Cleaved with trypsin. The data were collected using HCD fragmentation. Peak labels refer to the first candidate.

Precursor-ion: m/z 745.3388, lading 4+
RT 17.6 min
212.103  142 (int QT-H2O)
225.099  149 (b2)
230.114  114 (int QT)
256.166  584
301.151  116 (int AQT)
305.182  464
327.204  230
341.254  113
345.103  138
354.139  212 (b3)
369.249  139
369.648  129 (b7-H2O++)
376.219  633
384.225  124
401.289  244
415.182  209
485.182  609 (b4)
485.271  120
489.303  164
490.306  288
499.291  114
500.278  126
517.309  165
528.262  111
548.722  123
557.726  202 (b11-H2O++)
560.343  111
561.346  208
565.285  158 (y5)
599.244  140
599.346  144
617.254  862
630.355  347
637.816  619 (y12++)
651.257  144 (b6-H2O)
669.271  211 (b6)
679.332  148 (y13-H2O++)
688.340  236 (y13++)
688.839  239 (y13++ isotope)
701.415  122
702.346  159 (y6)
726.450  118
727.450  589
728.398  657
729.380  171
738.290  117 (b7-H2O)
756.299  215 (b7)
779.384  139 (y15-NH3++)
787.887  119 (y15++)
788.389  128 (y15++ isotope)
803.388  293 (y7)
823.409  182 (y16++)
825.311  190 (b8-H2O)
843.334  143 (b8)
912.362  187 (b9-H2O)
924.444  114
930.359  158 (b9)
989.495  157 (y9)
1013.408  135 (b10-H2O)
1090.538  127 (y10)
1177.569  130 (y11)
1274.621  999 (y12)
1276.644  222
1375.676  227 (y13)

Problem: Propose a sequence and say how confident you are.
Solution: {"HSEMPSSSSTTNSAAQTPSTSVTHSTTEK": "99%"}